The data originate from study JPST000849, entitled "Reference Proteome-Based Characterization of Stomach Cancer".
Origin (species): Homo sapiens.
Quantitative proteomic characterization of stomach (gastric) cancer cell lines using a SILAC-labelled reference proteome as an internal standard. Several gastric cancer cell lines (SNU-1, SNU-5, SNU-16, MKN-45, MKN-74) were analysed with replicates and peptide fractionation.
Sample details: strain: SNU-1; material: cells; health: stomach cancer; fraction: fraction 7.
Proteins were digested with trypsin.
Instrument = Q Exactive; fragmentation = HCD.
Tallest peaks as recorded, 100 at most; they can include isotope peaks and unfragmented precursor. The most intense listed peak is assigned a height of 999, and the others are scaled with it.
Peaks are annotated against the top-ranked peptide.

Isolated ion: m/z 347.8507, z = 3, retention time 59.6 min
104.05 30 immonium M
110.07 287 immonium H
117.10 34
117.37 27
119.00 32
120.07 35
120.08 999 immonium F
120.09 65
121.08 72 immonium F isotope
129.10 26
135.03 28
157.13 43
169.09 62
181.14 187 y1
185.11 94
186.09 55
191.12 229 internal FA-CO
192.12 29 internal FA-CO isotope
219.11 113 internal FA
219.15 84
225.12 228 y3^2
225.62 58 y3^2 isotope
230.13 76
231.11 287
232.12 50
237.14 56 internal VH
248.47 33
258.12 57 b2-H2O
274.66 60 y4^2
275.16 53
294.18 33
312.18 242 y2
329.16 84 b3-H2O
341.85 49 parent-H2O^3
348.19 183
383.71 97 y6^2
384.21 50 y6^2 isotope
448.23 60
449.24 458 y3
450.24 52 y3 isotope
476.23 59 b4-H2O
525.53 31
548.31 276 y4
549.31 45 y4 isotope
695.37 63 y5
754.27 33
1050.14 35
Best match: QFAFVHMR[Label:13C(6)]
Est. probability: 0.99
Mods: a heavy SILAC label on R8 | Elemental formula: C42[13C]6H70N14O10S | Precursor error: -1.8 ppm | Bond coverage: 6 of 7 | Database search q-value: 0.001 | From protein: RNA-binding protein 14 (RBM14, Q96PK6) | Protein positions: 36-43 | Taxon: Homo sapiens | Measured neutral mass: 1040.530 Da | Order not shown by the fragments: Q1-F2